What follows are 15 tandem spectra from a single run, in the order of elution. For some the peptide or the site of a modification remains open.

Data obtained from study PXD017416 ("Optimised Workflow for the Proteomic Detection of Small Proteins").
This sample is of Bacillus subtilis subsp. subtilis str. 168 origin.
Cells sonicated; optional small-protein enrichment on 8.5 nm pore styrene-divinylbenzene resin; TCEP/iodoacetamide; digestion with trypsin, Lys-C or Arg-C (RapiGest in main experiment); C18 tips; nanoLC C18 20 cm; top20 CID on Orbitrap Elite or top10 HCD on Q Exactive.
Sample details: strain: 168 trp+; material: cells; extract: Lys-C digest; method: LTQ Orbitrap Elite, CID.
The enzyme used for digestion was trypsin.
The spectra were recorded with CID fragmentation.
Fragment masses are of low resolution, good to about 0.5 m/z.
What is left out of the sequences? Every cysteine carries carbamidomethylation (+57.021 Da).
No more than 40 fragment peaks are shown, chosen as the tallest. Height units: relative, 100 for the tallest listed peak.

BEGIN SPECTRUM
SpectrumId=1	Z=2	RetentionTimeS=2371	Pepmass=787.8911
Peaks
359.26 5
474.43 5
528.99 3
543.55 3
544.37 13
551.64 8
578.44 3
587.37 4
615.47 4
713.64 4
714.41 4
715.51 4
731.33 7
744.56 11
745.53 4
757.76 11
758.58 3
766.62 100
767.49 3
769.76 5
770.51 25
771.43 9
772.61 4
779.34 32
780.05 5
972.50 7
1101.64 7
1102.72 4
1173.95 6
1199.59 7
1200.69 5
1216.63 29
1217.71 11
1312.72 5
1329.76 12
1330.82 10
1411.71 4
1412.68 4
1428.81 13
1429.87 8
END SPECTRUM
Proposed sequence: [+43.0058]-ASGSVNREQEDIVK
Confidence: fairly high
Assigned peaks:
y3	359.26
y4	474.43
y10²⁺	615.47
b9	972.50
b10	1101.64
b11	1216.63
b12	1329.76
b13	1428.81
y6-NH3	714.41
b11-NH3	1199.59
b12-NH3	1312.72
b13-NH3	1411.71
precursor-H2O²⁺	779.34
b10 M+1	1102.72
b11-NH3 M+1	1200.69
b11 M+1	1217.71
b12 M+1	1330.82
b13-NH3 M+1	1412.68
b13 M+1	1429.87

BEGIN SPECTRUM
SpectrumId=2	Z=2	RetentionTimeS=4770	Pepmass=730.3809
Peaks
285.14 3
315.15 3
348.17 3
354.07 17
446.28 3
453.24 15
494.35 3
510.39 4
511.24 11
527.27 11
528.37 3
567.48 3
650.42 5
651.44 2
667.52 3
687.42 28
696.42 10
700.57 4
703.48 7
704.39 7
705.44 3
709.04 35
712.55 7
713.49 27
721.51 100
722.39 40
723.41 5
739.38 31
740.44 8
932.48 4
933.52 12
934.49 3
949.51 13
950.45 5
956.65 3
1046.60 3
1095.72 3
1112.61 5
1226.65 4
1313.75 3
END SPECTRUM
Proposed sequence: [+43.0058]-RDVLPDPIYNSK
Confidence: medium
Assigned peaks:
y3	348.17
y4	511.24
y8	933.52
y9	1046.60
b2	315.15
b4	527.27
b6	739.38
b8	949.51
b9	1112.61
b10	1226.65
b11	1313.75
y4-NH3	494.35
y6-H2O	703.48
y6-NH3	704.39
b4-NH3	510.39
b8-NH3	932.48
b4 M+1	528.37
y6-NH3 M+1	705.44
b6 M+1	740.44
y8 M+1	934.49
b8 M+1	950.45

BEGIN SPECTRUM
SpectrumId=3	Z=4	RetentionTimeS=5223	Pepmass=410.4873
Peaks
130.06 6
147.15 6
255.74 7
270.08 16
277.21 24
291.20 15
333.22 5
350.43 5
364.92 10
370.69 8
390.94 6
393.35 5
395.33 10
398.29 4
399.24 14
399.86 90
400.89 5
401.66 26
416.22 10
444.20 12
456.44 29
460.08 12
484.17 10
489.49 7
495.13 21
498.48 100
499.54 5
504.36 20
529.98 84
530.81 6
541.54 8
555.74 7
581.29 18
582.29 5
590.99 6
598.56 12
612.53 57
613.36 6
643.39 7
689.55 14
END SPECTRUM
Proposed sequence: [+43.0058]-IRMHFIRILPGDK
Confidence: medium
Assigned peaks:
y1	147.15
y4	416.22
y7²⁺	399.86
y8²⁺	456.44
y9²⁺	529.98
y10²⁺	598.56
y12³⁺	495.13
b3	444.20
b4	581.29
b4²⁺	291.20
b5²⁺	364.92
b8²⁺	555.74
b9²⁺	612.53
b11²⁺	689.55
b11³⁺	460.08
b12³⁺	498.48
y1-NH3	130.06
y4-H2O	398.29
y4-NH3 or y10³⁺	399.24
b4 M+1	582.29

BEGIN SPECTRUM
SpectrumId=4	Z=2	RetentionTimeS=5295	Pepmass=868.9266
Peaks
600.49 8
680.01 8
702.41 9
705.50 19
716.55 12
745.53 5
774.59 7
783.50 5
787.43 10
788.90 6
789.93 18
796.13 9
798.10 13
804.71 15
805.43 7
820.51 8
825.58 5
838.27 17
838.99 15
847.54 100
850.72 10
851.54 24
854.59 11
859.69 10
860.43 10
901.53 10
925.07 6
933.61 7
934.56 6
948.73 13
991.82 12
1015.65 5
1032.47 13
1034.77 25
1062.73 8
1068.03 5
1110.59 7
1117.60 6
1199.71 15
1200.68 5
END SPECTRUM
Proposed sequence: [+43.0058]-VYTMHEIDRLGMTK
Confidence: fairly high
Assigned peaks:
y6	705.50
y7	820.51
y8	933.61
y9	1062.73
y10	1199.71
y10²⁺	600.49
y12²⁺	716.55
y13²⁺	798.10
b8	1032.47
b11²⁺	680.01
b13²⁺	796.13
y10 M+1	1200.68

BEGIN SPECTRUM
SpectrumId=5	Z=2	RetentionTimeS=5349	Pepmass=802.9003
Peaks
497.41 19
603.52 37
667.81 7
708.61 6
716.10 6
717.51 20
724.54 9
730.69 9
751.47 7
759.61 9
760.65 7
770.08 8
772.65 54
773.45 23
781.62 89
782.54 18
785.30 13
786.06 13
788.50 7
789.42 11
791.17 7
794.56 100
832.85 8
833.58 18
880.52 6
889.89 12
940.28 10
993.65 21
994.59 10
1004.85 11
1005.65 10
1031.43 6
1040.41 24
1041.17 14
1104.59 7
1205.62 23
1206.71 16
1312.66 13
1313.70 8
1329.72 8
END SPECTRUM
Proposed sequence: [+43.0058]-QVEPDLRTFAEEK
Confidence: fairly high
Assigned peaks:
y6	724.54
y7	880.52
y8	993.65
y10	1205.62
y10²⁺	603.52
y11²⁺	667.81
y12²⁺	717.51
b4	497.41
b11	1329.72
b11-NH3	1312.66
y8 M+1	994.59
y10 M+1	1206.71
b11-NH3 M+1	1313.70

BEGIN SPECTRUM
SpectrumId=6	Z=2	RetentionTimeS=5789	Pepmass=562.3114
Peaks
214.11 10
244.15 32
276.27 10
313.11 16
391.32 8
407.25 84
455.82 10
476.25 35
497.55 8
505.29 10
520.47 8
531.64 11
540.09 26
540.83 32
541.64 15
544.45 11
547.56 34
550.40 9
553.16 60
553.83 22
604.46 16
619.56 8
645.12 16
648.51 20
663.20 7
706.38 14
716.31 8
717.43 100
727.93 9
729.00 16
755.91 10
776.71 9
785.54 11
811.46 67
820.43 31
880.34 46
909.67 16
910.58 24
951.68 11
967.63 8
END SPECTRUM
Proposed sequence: [+43.0058]-AVVYQIYPK
Confidence: fairly high
Assigned peaks:
y2	244.15
y3	407.25
y4	520.47
y5	648.51
y6	811.46
y7	910.58
y7²⁺	455.82
y8²⁺	505.29
b2	214.11
b3	313.11
b4	476.25
b5	604.46
b6	717.43
b7	880.34
precursor-H2O²⁺	553.16

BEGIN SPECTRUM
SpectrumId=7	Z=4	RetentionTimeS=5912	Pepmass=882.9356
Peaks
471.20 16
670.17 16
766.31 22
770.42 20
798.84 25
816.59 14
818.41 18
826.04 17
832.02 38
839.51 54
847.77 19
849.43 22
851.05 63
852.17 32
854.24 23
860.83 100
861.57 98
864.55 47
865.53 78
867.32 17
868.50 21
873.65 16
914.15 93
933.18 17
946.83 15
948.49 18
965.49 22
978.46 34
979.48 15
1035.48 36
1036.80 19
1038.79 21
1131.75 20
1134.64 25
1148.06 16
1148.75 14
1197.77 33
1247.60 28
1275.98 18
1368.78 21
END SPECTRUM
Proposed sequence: AVVQIHHGGIECPSELVPQQDVVGPSDVFDNGK with an M+1 precursor
Confidence: low
Assigned peaks:
y9	978.46
y10	1035.48
y11	1134.64
b16²⁺	864.55
b17²⁺	914.15
b21²⁺	1148.06
b22²⁺	1197.77
b23²⁺	1247.60
b23³⁺	832.02
b24²⁺	1275.98
b24³⁺	851.05
y18-H2O²⁺	948.49
b22³⁺ or b15-H2O²⁺	798.84
y9 M+1	979.48

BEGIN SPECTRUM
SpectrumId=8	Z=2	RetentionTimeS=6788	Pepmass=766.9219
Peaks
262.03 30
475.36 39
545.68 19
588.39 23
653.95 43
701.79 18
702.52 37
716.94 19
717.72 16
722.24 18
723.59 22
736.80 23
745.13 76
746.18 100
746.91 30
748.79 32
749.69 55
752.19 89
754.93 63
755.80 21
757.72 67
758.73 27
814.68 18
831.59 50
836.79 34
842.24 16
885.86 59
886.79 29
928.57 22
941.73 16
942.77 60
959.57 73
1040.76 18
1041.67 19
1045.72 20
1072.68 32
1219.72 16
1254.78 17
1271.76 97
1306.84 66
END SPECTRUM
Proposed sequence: LISFLQNELNVN[+0.9840]K
Confidence: fairly high
Assigned peaks:
y2	262.03
y4	475.36
y5	588.39
y7	831.59
y8	959.57
y9	1072.68
y10	1219.72
y11	1306.84
y11²⁺	653.95
b6	702.52
b11	1271.76
b8-NH3	928.57
b9-H2O	1040.76
b9-NH3	1041.67
b11-NH3	1254.78
precursor-H2O²⁺	757.72

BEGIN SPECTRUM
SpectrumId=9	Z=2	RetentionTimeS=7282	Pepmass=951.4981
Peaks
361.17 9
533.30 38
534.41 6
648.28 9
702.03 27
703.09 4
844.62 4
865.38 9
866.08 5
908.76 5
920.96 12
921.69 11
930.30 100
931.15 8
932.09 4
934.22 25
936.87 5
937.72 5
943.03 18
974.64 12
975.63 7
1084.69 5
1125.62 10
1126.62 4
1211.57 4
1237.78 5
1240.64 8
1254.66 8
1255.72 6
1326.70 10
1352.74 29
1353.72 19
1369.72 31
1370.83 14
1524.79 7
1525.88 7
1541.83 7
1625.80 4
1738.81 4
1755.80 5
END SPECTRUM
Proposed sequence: [+43.0058]-ELVDVTLDRAVDGDTIK
Confidence: fairly high
Assigned peaks:
y3	361.17
y5	533.30
y6	648.28
y9	974.64
y13²⁺	702.03
y16²⁺	865.38
b9	1084.69
b11	1254.66
b12	1369.72
b14	1541.83
b16	1755.80
b11-NH3	1237.78
b12-NH3	1352.74
b14-NH3	1524.79
b15-NH3	1625.80
b16-NH3	1738.81
y5 M+1	534.41
y9 M+1	975.63
b11 M+1	1255.72
b12-NH3 M+1	1353.72
b12 M+1	1370.83
b14-NH3 M+1	1525.88

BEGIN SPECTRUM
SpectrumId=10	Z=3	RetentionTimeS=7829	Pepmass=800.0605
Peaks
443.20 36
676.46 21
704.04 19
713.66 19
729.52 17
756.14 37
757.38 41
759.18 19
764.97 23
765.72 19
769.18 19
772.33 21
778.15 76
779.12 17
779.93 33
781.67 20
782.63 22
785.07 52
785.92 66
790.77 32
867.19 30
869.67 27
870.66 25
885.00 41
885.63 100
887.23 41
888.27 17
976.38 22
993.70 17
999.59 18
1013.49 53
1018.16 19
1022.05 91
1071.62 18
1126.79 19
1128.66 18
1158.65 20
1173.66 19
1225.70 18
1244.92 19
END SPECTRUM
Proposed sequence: [+43.0058]-VNVGEETLQIVCGAPNVDQGQK
Confidence: low
Assigned peaks:
y8	885.63
y11	1173.66
y18²⁺	993.70
y19²⁺	1022.05
y20²⁺	1071.62
y21²⁺	1128.66
b7	772.33
b11	1225.70
y14²⁺ or b14²⁺	757.38
y10 or b9	1013.49
b21²⁺ or b10	1126.79

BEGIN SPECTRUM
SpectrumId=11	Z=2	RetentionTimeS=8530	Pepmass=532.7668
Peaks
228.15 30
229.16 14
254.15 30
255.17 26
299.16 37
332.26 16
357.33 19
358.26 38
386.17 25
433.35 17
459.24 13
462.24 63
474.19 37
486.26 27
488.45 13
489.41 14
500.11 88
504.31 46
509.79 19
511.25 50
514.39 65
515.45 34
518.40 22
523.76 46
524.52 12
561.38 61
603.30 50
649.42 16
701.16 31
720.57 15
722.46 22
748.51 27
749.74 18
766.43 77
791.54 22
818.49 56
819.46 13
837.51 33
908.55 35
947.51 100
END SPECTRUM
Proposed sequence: [+43.0058]-LAAYVQEEV
Confidence: fairly high
Assigned peaks:
y4	504.31
y5	603.30
y6	766.43
y7	837.51
y8	908.55
b2	228.15
b3	299.16
b4	462.24
b5	561.38
b7	818.49
b8	947.51
y4-H2O	486.26
y6-H2O	748.51
precursor-H2O²⁺	523.76

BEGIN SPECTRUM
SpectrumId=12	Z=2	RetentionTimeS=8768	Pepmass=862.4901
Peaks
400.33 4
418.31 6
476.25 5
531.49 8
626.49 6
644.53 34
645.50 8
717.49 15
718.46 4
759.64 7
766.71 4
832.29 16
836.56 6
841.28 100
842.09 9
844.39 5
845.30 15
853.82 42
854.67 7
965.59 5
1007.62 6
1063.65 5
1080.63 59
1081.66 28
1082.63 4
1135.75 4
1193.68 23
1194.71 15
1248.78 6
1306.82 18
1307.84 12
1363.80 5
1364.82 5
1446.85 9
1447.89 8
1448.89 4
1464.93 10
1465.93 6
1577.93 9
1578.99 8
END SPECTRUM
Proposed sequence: [+43.0058]-YIRLQFTDILGTIK
Confidence: fairly high
Assigned peaks:
y4	418.31
y5	531.49
y6	644.53
y9	1007.62
y10	1135.75
y11	1248.78
b3	476.25
b5	717.49
b7	965.59
b8	1080.63
b9	1193.68
b10	1306.82
b11	1363.80
b12	1464.93
b13	1577.93
y4-H2O	400.33
y6-H2O	626.49
b8-NH3	1063.65
b12-H2O	1446.85
a6	836.56
precursor-H2O²⁺	853.82
y6 M+1	645.50
b5 M+1	718.46
b8 M+1	1081.66
b9 M+1	1194.71
b10 M+1	1307.84
b11 M+1	1364.82
b12 M+1	1465.93
b13 M+1	1578.99

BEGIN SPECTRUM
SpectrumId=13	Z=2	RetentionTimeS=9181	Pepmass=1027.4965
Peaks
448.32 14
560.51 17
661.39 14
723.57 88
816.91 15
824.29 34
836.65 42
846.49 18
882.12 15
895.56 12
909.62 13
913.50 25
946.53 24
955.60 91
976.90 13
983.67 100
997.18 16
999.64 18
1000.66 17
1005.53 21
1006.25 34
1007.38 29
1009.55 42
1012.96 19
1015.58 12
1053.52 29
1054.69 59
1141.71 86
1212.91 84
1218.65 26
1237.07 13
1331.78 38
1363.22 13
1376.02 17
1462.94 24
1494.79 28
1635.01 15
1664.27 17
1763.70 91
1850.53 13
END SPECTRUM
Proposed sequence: [+43.0058]-TFGAGDSYASAFIYGLVSGK
Confidence: medium
Assigned peaks:
y6	560.51
y7	723.57
y8	836.65
y9	983.67
y10	1054.69
y11	1141.71
y12	1212.91
y13	1376.02
y14	1462.94
y16	1635.01
y18²⁺	882.12
y19²⁺	955.60
b9	913.50
b12	1218.65
b13	1331.78
b14	1494.79
b7-H2O	661.39
b9-H2O	895.56
b11-H2O	1053.52

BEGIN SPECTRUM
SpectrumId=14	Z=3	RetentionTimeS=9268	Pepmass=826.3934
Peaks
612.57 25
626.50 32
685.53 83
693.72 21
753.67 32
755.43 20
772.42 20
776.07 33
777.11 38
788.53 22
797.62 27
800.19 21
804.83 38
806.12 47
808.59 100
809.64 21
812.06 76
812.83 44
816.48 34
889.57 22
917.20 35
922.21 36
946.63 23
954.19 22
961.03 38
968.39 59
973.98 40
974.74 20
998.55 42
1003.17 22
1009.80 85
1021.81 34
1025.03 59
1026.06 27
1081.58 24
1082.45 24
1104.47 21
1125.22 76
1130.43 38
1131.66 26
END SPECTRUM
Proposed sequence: [+43.0058]-DMGIALEEAELMGEEMPGLSLAK
Confidence: very low
Assigned peaks:
y7	685.53
y8	816.48
y15²⁺	788.53
y19²⁺	1009.80
b21²⁺	1130.43
b7-H2O	755.43
b18²⁺ or y18²⁺	973.98

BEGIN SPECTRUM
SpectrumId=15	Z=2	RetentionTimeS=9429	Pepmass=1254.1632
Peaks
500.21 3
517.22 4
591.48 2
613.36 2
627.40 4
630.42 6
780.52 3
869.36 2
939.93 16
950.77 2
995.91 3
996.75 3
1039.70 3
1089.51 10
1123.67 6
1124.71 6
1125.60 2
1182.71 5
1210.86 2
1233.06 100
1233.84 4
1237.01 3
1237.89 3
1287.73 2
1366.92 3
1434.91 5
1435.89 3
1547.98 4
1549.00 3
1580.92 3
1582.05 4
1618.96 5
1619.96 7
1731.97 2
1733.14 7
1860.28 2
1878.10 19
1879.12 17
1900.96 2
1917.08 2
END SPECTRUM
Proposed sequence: [+43.0058]-TGEWLPAETLDVIREYFIAIK
Confidence: very low
Assigned peaks:
y5	591.48
y8	1039.70
y11	1366.92
y13	1580.92
y16	1878.10
y16²⁺	939.93
b4	517.22
b5	630.42
b16	1917.08
y16-H2O	1860.28
b4-NH3	500.21
b5-NH3	613.36
b7-H2O	780.52
b10-H2O	1123.67
y18²⁺ or b18²⁺	1089.51
y16 M+1	1879.12